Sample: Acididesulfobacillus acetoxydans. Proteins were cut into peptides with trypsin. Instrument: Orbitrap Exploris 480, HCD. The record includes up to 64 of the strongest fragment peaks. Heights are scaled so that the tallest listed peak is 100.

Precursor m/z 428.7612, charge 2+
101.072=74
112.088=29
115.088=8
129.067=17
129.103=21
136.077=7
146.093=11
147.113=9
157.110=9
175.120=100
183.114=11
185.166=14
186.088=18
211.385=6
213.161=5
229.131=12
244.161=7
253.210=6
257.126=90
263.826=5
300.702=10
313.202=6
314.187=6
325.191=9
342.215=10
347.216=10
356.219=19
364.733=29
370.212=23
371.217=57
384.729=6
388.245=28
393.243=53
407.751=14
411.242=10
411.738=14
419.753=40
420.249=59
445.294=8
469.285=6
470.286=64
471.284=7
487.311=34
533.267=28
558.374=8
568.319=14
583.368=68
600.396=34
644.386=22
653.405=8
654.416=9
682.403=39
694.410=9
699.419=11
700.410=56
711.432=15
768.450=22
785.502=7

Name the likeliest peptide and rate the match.
AGQLVGRR
Chance of being right: 99%

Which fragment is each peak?
101.072 a2; 112.088 imm(R-NH3); 129.067 b2; 157.110 y1-H2O; 175.120 y1; 185.166 LV-CO internal; 186.088 GQ internal; 213.161 LV internal; 229.131 a3; 244.161 y4 2+; 257.126 b3; 300.702 y5 2+; 313.202 VGR internal; 342.215 a4; 356.219 y6-NH3 2+; 364.733 y6 2+; 370.212 b4; 371.217 y3-NH3; 384.729 y7-NH3 2+; 388.245 y3; 393.243 y7 2+; 419.753 precursor-H2O 2+; 420.249 precursor-NH3 2+; 469.285 b5; 470.286 y4-NH3; 487.311 y4; 583.368 y5-NH3; 600.396 y5; 682.403 b7; 711.432 y6-NH3; 768.450 y7-NH3

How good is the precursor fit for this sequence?
Error +4.6 ppm vs. calculated m/z 428.7592.

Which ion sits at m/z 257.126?
That's b3 at m/z 257.126, in other words the first 3 residues (AGQ), charge 1+.

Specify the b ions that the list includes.
b2, b3, b4, b5 and b7.